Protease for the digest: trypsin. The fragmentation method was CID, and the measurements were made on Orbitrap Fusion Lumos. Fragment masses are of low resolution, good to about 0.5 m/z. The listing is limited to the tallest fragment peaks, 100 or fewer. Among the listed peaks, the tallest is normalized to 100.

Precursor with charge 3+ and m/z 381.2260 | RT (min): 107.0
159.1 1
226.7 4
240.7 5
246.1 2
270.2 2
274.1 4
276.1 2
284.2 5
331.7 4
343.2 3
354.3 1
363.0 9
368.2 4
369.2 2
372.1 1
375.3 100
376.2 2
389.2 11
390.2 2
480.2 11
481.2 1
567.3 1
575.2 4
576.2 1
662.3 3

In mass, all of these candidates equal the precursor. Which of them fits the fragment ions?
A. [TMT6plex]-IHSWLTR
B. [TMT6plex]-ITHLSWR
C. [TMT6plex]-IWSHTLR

Answer A: [TMT6plex]-IHSWLTR.

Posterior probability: 0.85
Lower-ranked matches: [TMT6plex]-LHSWITR (0.10)
Peaks accounted for, taking the likeliest candidate: 375.3 -> p-H2O(3+) | 480.2 -> b2 | 389.2 -> y3 | 284.2 -> b3(2+) | 240.7 -> b2(2+) | 331.7 -> y5(2+) | 368.2 -> b4-H2O(2+) | 575.2 -> y4 | 662.3 -> y5 | 343.2 -> b1 | 276.1 -> y2 | 390.2 -> y3+i | 567.3 -> b3 | 481.2 -> b2+i | 159.1 -> imm W | 576.2 -> y4+i